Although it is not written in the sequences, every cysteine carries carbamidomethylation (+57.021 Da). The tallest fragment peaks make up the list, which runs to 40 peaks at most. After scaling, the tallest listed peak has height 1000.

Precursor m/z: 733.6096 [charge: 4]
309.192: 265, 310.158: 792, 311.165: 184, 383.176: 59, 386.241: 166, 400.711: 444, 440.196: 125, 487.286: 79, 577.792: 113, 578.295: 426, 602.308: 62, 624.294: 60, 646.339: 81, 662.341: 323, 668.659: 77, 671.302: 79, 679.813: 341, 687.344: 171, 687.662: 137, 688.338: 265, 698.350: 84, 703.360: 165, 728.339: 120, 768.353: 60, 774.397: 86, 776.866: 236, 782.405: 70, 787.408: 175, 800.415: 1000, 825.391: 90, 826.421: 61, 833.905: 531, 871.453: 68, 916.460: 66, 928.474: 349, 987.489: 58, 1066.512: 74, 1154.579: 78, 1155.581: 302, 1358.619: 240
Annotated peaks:
| m/z | ion |
|---|---|
| 386.241 | y4 |
| 400.711 | y8(2+) |
| 487.286 | y5 |
| 646.339 | int. PPPK[Biotin] |
| 668.659 | b17(3+) |
| 671.302 | b13-NH3(2+) |
| 679.813 | b13(2+) |
| 687.662 | b18(3+) |
| 703.360 | y7 |
| 728.339 | b14(2+) |
| 768.353 | b15-NH3(2+) |
| 774.397 | int. PPPK[Biotin]GA |
| 776.866 | b15(2+) |
| 782.405 | y8-H2O |
| 787.408 | y14(2+) |
| 800.415 | y8 |
| 825.391 | b16(2+) |
| 871.453 | y9 |
| 928.474 | y10 |
| 1066.512 | b19(2+) |
| 1358.619 | b13 |
Peptide: SDNDTKKPTGDAQPPPK[Biotin]GAPTDTPAAK
Confidence: toss-up

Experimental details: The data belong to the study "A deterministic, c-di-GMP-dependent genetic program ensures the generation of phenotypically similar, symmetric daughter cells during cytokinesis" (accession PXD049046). Sample source (organism): Myxococcus xanthus. Digestion protease: trypsin. For these measurements the instrument was Orbitrap Exploris 480 and fragmentation was done by HCD.